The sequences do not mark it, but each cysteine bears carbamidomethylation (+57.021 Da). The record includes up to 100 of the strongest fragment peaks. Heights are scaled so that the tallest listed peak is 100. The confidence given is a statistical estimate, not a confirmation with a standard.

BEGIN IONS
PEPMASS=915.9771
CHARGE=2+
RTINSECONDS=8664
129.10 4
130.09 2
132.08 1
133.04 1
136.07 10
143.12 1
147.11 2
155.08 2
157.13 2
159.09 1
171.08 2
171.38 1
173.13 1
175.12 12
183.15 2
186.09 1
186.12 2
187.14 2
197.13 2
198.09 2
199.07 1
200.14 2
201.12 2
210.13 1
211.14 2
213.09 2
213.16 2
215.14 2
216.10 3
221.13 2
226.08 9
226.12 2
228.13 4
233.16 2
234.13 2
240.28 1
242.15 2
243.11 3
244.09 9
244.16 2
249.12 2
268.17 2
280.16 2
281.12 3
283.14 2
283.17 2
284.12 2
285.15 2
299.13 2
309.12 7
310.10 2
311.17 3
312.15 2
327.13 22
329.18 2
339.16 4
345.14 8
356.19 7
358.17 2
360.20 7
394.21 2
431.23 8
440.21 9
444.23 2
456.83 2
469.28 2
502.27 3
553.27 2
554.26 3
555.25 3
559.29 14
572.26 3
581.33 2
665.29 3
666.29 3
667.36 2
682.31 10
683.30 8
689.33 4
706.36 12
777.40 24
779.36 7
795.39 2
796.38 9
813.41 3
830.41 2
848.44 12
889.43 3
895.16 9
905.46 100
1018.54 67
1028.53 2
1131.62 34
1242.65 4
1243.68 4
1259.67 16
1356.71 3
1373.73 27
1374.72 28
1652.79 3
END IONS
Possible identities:
  ENTLNQLIGAAFGAAGQR (confidence 99%)
Theoretical neutral mass: 1829.9384 Da | Matched intensity: 78% | Source protein: methylmalonate-semialdehyde dehydrogenase (CoA acylating) (MEDL_13616, A0A8S3QX71) | Residues: 283-300 | Protein's organism: Mytilus edulis | Residues the ladder does not order: E1-N2, G16-Q17
Interpreted peaks:
m/z 175.12: y1
m/z 186.09: int. GQ
m/z 187.14: int. TL-28
m/z 197.13: int. TL-18
m/z 200.14: int. LN-28
m/z 215.14: int. TL
m/z 216.10: a2
m/z 226.08: b2-18
m/z 228.13: int. LN
m/z 242.15: int. QL
m/z 243.11: int. NQ
m/z 244.09: b2
m/z 311.17: int. NTL-18
m/z 327.13: b3-18
m/z 329.18: int. NTL
m/z 345.14: b3
m/z 356.19: int. LNQ
m/z 360.20: y3
m/z 431.23: y4
m/z 440.21: b4-18
m/z 469.28: int. LNQL
m/z 502.27: y5
m/z 554.26: b5-18
m/z 555.25: b5-17
m/z 559.29: y6
m/z 572.26: b5
m/z 682.31: b6-18
m/z 683.30: b6-17
m/z 689.33: y7-17
m/z 706.36: y7
m/z 777.40: y8
m/z 795.39: b7-18
m/z 796.38: b7-17
m/z 813.41: b7
m/z 848.44: y9
m/z 905.46: y10
m/z 1018.54: y11
m/z 1131.62: y12
m/z 1242.65: y13-17
m/z 1259.67: y13
m/z 1356.71: y14-17
m/z 1373.73: y14
m/z 1374.72: y14+i

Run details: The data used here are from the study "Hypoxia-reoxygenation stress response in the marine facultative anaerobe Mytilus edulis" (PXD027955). Sampled organism(s): Mytilus edulis. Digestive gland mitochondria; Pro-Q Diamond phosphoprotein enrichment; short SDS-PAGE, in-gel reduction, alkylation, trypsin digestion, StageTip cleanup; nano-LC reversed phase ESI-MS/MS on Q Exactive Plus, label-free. Experimental condition: material: digestive gland mitochondria; extract: phosphoprotein enrichment; treatment: normoxic control. Peptides were generated by digestion with trypsin.